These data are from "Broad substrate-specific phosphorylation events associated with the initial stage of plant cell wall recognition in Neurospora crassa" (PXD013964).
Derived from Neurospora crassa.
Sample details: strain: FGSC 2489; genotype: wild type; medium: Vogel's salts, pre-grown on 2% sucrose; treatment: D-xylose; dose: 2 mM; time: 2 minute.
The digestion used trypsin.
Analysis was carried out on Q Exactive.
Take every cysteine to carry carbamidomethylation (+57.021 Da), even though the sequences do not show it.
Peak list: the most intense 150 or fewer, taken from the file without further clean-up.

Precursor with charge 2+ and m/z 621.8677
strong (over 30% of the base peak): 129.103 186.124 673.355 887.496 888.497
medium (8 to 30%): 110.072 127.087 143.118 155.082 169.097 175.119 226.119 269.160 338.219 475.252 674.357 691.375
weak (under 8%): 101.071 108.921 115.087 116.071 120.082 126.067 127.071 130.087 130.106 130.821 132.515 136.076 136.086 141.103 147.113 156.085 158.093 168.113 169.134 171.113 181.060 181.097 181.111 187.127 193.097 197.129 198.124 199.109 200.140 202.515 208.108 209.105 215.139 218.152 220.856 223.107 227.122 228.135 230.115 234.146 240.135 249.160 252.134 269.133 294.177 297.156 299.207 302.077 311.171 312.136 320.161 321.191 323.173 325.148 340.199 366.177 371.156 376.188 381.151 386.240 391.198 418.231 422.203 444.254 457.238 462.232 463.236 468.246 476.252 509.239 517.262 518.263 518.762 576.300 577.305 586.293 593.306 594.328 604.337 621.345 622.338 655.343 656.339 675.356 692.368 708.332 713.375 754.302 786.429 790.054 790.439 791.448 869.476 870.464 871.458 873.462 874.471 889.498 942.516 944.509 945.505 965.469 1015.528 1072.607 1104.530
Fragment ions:
143.118  a2
158.093  y1-NH3
171.113  b2
175.119  y1
200.140  a3
228.135  b3
299.207  internal LGK
338.219  b4-H2O
444.254  y8(2+)
604.337  y5
673.355  y6-H2O
674.357  y6-H2O isotope
675.356  y6-H2O 2nd isotope
691.375  y6
790.439  y7
791.448  y7 isotope
869.476  y8-H2O
870.464  y8-NH3
887.496  y8
888.497  y8 isotope
889.498  y8 2nd isotope
1072.607  y10
ID: GLGKPVSTTNLR (0.90)
Theoretical neutral mass: 1241.7092 Da | Precursor mass error: +9.4 ppm | Share of listed intensity explained: 36% | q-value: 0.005 | Protein: Peptidase S59 domain-containing protein (NCU04784, Q7S6Q1) | Organism: Neurospora crassa | Observed mass: 1241.721 Da | Order not shown by the fragments: G1-L2, T8-L11